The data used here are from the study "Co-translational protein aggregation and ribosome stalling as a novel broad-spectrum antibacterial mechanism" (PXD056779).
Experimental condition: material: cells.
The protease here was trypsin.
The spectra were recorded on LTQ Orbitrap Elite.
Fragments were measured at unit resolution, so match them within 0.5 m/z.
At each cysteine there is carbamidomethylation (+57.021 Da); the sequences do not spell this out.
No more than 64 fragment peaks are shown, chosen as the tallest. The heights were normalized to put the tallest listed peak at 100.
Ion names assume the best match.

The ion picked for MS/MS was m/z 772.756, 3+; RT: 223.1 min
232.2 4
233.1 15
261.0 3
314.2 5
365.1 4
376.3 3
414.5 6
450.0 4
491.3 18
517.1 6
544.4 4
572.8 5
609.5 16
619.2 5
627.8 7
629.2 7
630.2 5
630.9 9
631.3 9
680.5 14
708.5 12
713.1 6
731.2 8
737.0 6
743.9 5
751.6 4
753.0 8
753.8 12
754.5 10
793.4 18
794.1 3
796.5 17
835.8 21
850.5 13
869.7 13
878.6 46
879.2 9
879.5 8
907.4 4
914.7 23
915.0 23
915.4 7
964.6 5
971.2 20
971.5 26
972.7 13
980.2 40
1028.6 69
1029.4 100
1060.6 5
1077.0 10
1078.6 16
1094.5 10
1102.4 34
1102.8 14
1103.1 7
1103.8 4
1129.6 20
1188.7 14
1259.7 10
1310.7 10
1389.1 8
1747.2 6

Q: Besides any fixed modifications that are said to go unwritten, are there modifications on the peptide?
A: No, none to report.

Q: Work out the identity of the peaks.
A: y5++ = 314.2 | y9++ = 572.8 | y10 +D = 1259.7 | y13++ +ILV = 793.4 | y17++ = 971.5 | y18++ +D = 1028.6 | y19++ +F = 1102.4 | b2 +LF = 261.0 | b3 +D = 376.3 | b4 +D = 491.3 | b6 +AG = 619.2 | b5-H2O = 544.4 | a2 = 233.1 | y16+++ or y5-H2O = 609.5 | b19-NH3++ or b19-H2O++ = 1077.0

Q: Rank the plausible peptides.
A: LFDDAGLILVDFKLEFGLYK
Match confidence: secure